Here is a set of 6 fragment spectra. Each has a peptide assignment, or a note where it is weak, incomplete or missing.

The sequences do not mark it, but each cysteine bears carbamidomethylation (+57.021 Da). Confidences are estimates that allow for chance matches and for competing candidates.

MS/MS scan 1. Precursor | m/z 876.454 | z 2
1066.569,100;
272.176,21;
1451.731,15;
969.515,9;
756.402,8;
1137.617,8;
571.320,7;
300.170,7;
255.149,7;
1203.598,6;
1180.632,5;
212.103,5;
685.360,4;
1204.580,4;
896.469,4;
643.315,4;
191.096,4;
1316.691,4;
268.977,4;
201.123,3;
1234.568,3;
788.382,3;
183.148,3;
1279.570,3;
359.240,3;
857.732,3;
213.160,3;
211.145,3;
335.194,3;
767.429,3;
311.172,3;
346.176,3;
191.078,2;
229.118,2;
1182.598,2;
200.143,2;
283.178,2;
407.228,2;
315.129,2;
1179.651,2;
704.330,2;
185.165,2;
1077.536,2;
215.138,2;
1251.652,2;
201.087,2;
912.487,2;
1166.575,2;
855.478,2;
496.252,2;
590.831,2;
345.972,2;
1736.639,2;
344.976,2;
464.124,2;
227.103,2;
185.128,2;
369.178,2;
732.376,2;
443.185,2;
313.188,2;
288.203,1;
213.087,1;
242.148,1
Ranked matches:
* WIAENAGLEGYVITSK at M+1: 0.80
* another sequence or form: 0.20
Peak labels: 185.128 internal IA; 185.165 internal VI-CO; 201.087 internal AE; 213.160 internal VI; 215.138 internal IT; 242.148 internal AGL; 272.176 a_2; 300.170 b_2; 315.129 internal AEN; 335.194 y_3; 767.429 y_7; 896.469 y_8; 1066.569 y_10; 1137.617 y_11; 1204.580 b_11; 1251.652 y_12; 1451.731 y_14

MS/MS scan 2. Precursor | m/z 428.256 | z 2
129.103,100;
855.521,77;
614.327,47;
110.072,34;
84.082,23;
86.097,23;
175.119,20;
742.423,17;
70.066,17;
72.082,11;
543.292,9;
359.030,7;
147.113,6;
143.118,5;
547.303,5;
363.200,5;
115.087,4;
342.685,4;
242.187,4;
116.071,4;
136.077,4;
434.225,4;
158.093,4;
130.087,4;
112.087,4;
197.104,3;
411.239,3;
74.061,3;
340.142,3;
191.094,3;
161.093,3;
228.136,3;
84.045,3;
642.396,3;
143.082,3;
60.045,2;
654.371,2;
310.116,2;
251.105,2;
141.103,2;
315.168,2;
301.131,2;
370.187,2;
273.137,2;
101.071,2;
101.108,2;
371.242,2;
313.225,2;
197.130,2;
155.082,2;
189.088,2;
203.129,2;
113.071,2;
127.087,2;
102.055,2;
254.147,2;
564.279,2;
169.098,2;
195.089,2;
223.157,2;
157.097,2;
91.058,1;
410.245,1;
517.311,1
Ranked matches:
* LKADGPVR: 0.75
* another sequence or form: 0.25
Peak labels: 70.066 imm(P); 72.082 imm(V); 84.082 imm(K-NH3); 86.097 imm(L/I); 101.108 imm(K); 112.087 imm(R-NH3); 158.093 y_1-NH3; 175.119 y_1; 242.187 b_2; 313.225 b_3; 315.168 internal KAD; 363.200 y_7-NH3 2+; 371.242 y_3; 410.245 b_4-H2O; 411.239 y_4-NH3; 543.292 y_5; 614.327 y_6; 742.423 y_7

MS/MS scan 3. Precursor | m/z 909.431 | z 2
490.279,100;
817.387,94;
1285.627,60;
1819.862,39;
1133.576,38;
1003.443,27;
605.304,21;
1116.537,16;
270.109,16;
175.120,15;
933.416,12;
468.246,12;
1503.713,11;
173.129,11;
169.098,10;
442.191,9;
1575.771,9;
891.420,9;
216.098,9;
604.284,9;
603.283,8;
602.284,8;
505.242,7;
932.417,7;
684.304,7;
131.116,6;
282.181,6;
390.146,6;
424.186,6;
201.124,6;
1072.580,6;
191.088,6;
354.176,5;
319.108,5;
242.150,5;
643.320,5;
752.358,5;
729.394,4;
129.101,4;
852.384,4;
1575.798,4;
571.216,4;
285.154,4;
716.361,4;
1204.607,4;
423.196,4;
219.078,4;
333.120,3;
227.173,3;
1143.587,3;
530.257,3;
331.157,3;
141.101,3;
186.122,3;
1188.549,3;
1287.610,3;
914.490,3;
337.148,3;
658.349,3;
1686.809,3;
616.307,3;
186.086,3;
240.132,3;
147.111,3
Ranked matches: none found

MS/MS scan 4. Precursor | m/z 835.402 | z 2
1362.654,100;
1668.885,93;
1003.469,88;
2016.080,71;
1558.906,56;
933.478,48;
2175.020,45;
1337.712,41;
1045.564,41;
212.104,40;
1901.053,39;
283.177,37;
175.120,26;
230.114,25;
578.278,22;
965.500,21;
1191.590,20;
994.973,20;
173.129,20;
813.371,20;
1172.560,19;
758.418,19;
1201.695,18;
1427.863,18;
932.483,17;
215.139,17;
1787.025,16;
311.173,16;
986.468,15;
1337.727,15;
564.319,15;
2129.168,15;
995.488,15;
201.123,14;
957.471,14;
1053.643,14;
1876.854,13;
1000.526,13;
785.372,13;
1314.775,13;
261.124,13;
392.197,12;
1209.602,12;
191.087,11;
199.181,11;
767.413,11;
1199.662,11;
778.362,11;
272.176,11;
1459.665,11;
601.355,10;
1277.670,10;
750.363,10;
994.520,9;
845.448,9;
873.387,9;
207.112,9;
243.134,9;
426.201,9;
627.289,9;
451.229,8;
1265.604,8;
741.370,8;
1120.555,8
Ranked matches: unassigned

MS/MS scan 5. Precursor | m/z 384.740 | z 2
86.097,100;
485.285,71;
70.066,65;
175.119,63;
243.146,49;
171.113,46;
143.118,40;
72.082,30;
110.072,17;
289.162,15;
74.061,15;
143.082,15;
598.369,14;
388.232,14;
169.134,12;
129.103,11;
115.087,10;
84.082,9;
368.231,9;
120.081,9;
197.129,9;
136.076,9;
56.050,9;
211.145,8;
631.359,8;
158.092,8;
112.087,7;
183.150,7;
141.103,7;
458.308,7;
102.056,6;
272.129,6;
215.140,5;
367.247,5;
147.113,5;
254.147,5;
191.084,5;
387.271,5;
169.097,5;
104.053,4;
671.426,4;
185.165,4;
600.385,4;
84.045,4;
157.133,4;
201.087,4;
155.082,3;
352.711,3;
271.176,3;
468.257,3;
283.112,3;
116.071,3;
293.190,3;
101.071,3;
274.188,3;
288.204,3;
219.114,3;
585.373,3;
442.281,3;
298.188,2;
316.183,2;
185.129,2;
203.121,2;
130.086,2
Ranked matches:
* AVLPVGGR: 0.75
* another sequence or form: 0.25
Peak labels: 70.066 imm(P); 72.082 imm(V); 86.097 imm(L/I); 112.087 imm(R-NH3); 143.118 a_2; 158.092 y_1-NH3; 169.134 internal PV-CO; 171.113 b_2; 175.119 y_1; 183.150 internal LP-CO; 197.129 internal PV; 211.145 internal LP; 243.146 y_5 2+; 289.162 y_3; 388.232 y_4; 468.257 y_5-NH3; 485.285 y_5; 598.369 y_6

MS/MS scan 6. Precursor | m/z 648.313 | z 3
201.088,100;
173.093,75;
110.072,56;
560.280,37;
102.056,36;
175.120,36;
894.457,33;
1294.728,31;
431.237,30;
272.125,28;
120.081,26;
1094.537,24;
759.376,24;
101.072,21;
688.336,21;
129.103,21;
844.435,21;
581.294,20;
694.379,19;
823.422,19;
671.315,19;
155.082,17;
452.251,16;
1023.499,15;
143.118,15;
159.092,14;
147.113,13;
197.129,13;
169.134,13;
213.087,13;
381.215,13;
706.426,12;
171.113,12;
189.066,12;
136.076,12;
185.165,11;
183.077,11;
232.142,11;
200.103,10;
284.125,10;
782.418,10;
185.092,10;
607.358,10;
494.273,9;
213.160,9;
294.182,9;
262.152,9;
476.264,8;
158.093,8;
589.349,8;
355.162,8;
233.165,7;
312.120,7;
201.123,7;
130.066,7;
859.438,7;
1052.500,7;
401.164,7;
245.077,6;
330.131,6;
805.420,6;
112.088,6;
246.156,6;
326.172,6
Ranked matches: not identified

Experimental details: The origin of the sample is Streptomyces rimosus subsp. rimosus. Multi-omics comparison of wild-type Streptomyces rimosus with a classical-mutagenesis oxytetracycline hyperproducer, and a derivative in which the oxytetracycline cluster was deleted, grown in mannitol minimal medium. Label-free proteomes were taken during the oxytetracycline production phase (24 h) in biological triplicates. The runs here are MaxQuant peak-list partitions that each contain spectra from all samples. Digestion protease: trypsin. Recorded on Q Exactive HF. Fragments with a clear isotope pattern were recalculated as singly charged ions.